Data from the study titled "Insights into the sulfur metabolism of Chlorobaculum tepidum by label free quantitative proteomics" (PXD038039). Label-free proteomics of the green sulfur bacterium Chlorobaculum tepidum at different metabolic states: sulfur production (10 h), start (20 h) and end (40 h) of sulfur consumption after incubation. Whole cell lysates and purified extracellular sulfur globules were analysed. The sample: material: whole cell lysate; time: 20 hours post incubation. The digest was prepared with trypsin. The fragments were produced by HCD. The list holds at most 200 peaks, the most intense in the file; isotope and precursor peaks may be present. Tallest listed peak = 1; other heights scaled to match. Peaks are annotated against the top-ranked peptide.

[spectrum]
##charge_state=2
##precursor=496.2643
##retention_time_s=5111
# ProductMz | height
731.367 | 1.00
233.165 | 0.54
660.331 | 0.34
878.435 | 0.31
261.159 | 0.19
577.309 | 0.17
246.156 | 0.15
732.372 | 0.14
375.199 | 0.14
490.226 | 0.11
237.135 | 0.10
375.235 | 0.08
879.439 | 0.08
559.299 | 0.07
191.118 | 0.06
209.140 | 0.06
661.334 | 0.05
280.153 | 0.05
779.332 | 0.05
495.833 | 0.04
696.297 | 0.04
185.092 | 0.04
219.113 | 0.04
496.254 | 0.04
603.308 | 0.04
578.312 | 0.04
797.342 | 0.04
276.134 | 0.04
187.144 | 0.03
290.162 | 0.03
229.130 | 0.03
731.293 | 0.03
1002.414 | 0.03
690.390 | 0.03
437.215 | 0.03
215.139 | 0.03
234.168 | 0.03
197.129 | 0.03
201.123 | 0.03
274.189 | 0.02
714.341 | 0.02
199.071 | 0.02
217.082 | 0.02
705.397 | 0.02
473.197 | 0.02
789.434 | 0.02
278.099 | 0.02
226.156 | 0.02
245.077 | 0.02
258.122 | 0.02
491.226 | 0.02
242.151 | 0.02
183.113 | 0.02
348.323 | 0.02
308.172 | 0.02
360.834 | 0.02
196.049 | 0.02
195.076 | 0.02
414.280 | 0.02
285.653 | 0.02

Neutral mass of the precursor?
Mass (neutral) 990.514 Da, computed as (m/z − 1.00728) × 2.

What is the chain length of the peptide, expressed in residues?
Number of residues: 9.

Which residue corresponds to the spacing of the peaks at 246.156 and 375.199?
Peak-to-peak difference 129.043; matches glutamate (E), residue mass 129.043.

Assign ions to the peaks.
246.16 y2+
375.20 y3+
490.23 y4+
603.31 y5+
660.33 y6+
731.37 y7+
878.44 y8+
261.16 b2+
229.13 y2-NH3+
473.20 y4-NH3+
714.34 y7-NH3+
233.17 a2+
191.12 FA-CO internal
217.08 DE-CO internal
219.11 FA internal
242.15 AGI internal
245.08 DE internal
276.13 FAG internal
234.17 a2+ isotope
491.23 y4+ isotope
661.33 y6+ isotope
732.37 y7+ isotope
879.44 y8+ isotope

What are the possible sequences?
IFAGIDEAR
Confidence: 99%